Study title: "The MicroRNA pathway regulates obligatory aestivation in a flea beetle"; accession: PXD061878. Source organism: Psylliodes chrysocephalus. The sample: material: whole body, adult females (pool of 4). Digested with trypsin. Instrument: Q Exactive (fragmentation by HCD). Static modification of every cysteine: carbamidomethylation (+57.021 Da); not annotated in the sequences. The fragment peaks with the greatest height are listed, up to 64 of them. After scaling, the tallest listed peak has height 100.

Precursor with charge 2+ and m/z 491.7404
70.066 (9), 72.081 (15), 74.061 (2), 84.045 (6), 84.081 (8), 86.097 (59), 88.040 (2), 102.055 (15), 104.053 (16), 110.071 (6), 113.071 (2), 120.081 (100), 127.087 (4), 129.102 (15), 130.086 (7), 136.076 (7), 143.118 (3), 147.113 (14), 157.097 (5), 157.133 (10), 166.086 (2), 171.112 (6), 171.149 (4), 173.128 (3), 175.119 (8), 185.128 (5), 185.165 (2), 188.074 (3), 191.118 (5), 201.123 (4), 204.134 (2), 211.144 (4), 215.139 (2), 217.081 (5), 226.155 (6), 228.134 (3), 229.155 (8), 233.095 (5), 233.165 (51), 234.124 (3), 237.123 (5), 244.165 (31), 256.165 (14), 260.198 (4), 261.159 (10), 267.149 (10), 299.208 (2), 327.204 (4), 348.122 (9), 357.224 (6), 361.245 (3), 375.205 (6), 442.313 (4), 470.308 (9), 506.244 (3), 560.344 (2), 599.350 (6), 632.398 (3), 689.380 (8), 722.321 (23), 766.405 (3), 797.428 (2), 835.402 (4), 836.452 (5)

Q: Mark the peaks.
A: 147.11 = y1 +K, 244.17 = y2 +P, 375.21 = y3 +M, 506.24 = y4 +M, 722.32 = y6 +SE, 835.40 = y7 +L, 261.16 = b2 +FL, 129.10 = y1-18, 130.09 = y1-17, 226.16 = y2-18, 233.17 = a2, 173.13 = internal-LS-28, 201.12 = internal-LS, 217.08 = internal-SE, 348.12 = internal-SEM, 70.07 = immonium P, 84.05 = immonium E-18, 84.08 = immonium K-17, 86.10 = immonium L/I, 102.06 = immonium E, 104.05 = immonium M, 120.08 = immonium F

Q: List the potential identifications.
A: FLSEMMPK
Confidence in the match: 0.99
Alternative assignments: none close

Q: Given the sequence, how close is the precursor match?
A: Referenced to the computed m/z of 491.7405, the error is -0.1 ppm.